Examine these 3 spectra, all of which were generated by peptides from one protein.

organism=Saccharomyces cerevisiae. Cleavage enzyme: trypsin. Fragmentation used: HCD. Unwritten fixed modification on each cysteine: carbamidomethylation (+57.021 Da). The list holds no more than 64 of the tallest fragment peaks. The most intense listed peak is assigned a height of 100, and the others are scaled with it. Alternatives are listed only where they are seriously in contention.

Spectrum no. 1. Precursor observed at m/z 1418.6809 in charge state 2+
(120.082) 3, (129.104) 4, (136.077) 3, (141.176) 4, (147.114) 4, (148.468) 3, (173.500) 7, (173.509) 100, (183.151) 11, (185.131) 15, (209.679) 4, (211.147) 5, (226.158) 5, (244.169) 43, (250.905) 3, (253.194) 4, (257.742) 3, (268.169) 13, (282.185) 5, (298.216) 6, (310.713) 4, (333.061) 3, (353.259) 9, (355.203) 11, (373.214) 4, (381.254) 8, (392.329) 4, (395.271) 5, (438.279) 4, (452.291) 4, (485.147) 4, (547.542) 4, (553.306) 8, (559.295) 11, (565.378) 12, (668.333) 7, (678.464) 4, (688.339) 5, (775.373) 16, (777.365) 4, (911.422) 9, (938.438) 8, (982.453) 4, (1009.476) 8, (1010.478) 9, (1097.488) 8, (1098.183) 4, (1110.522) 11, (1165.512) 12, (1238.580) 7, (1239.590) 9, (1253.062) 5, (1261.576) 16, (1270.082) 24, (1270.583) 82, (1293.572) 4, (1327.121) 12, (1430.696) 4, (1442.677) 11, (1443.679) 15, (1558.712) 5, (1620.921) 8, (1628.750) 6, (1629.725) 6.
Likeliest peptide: ALIPLGLGDDQDADGFQTAYSEWEPK
Confidence in the match: 99%
Marked peaks:
147.114  y1+
244.169  y2+
373.214  y3+
559.295  y4+
688.339  y5+
775.373  y6+
938.438  y7+
1009.476  y8+
1110.522  y9+
1238.580  y10+
1442.677  y12+
1628.750  y14+
1270.082  y23++
185.131  b2+
298.216  b3+
395.271  b4+
565.378  b6+
678.464  b7+
129.104  y1-H2O+
226.158  y2-H2O+
355.203  y3-H2O+
1261.576  y23-NH3++
268.169  int. PLG
381.254  int. IPLG
438.279  int. PLGLG
553.306  int. PLGLGD
120.082  F immonium
136.077  Y immonium
1010.478  y8+ 13C
1239.590  y10+ 13C
1443.679  y12+ 13C

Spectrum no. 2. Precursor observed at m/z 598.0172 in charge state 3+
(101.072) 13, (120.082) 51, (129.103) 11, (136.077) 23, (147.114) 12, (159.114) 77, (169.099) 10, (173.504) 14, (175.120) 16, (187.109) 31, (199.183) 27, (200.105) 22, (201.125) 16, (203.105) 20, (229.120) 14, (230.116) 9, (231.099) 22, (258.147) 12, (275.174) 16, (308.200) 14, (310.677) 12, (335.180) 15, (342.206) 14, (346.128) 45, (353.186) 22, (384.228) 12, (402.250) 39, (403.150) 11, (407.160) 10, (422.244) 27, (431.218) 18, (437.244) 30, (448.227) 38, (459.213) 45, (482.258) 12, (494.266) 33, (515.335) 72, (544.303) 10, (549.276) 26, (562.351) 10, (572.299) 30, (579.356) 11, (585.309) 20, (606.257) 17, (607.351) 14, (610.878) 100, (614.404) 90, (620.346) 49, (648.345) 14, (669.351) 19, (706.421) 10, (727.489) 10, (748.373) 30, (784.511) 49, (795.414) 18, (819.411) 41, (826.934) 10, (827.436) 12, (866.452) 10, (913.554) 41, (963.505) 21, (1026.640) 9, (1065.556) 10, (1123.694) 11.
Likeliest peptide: TEDIIPPLEGIVIVQR
Confidence in the match: 99%
Marked peaks:
175.120  y1+
402.250  y3+
515.335  y4+
614.404  y5+
727.489  y6+
784.511  y7+
913.554  y8+
1026.640  y9+
1123.694  y10+
562.351  y10++
610.878  y11++
231.099  b2+
346.128  b3+
459.213  b4+
572.299  b5+
669.351  b6+
1065.556  b10+
203.105  a2+
431.218  a4+
544.303  a5+
201.125  int. DI-CO
229.120  int. DI
308.200  int. IPP
342.206  int. DII
437.244  int. PPLE
494.266  int. PPLEG
607.351  int. PPLEGI
101.072  Q immonium

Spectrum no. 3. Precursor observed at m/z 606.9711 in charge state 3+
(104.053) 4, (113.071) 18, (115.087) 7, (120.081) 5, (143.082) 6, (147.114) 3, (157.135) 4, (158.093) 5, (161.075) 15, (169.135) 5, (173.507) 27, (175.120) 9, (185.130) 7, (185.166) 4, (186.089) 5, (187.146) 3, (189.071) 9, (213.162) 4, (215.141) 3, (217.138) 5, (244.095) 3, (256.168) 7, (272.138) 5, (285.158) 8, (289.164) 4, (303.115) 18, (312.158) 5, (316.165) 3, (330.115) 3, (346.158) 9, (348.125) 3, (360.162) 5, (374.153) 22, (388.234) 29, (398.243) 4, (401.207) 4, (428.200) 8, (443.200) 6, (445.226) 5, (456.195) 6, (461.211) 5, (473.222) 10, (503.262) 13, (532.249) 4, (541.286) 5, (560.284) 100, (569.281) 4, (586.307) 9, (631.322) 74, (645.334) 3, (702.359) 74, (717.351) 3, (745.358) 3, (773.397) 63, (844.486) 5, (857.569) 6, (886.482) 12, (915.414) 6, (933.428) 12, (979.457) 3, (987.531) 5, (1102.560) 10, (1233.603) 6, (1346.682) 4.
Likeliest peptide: GMNAVLMDTLAAAGDVNR
Confidence in the match: 99%
Marked peaks:
175.120  y1+
289.164  y2+
388.234  y3+
503.262  y4+
560.284  y5+
631.322  y6+
316.165  y6++
702.359  y7+
773.397  y8+
886.482  y9+
987.531  y10+
1102.560  y11+
1233.603  y12+
1346.682  y13+
189.071  b2+
303.115  b3+
374.153  b4+
473.222  b5+
586.307  b6+
717.351  b7+
933.428  b9+
158.093  y1-NH3+
272.138  y2-NH3+
456.195  b5-NH3+
569.281  b6-NH3+
915.414  b9-H2O+
161.075  a2+
346.158  a4+
445.226  a5+
115.087  int. AA-CO
143.082  int. AA
157.135  int. LA-CO
185.130  int. LA
185.166  int. VL-CO
186.089  int. NA
187.146  int. TL-CO
213.162  int. VL
215.141  int. TL
244.095  int. AGD
256.168  int. LAA
285.158  int. NAV
330.115  int. MDT-H2O
348.125  int. MDT
360.162  int. LMD
398.243  int. NAVL
401.207  int. DTLA
461.211  int. LMDT
104.053  M immonium

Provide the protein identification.
Sulfite reductase [NADPH] subunit beta (MET5, P47169).

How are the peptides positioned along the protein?
ALIPLGLGDDQDADGFQTAYSEWEPK (804-829), GMNAVLMDTLAAAGDVNR (967-984), TEDIIPPLEGIVIVQR (1140-1155).

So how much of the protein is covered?
Covered: 60 of 1442 residues = 4%.